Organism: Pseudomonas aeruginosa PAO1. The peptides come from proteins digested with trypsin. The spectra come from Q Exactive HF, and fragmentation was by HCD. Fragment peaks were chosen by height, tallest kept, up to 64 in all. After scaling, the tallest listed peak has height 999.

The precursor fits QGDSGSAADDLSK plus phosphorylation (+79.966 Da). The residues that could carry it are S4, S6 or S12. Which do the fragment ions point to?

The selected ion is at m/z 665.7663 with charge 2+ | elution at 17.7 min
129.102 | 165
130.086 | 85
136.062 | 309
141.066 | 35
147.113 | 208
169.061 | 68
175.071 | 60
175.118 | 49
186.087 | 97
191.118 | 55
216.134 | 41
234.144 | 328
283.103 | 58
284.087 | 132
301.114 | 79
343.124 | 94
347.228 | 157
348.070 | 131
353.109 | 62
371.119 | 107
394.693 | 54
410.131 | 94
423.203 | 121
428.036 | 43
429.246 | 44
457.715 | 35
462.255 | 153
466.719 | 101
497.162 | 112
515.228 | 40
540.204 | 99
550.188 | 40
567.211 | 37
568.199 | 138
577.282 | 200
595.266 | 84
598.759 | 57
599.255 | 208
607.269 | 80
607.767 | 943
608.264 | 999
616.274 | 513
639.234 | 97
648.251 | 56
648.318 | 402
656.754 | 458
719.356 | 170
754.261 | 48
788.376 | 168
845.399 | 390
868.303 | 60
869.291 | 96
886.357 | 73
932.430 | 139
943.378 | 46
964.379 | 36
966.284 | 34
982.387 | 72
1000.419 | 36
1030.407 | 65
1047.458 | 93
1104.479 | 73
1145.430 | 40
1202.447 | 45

The site turns out to be S6: QGDSGS(ph)AADDLSK. The ion evidence from y(8)+ at 886.357 and y(9)+ at 943.378 matches a modified S6 and not a modification on S4. Fits S6, not S12: y(2)+ at 234.144, y(5)+ at 577.282 and y(6)+ at 648.318.

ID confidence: near certain
Peak annotations: 656.754 -> parent-H2O++, 648.318 -> y(6)+, 845.399 -> y(9)-H3PO4+, 234.144 -> y(2)+, 147.113 -> y(1)+, 577.282 -> y(5)+, 719.356 -> y(7)+, 788.376 -> y(8)-H3PO4+, 129.102 -> y(1)-H2O+, 347.228 -> y(3)+, 462.255 -> y(4)+, 932.430 -> y(10)-H3PO4+, 284.087 -> b(3)-NH3+, 423.203 -> y(9)-H3PO4++, 371.119 -> b(4)-NH3+, 466.719 -> y(10)-H3PO4++, 186.087 -> b(2)+, 1047.458 -> y(11)-H3PO4+, 130.086 -> y(1)-NH3+, 301.114 -> b(3)+, 886.357 -> y(8)+, 1104.479 -> y(12)-H3PO4+, 169.061 -> b(2)-NH3+, 1030.407 -> y(10)+, 283.103 -> b(3)-H2O+, 394.693 -> y(8)-H3PO4++, 943.378 -> y(9)+, 1202.447 -> y(12)+, 216.134 -> y(2)-H2O+, 1145.430 -> y(11)+, 966.284 -> b(10)-H2O+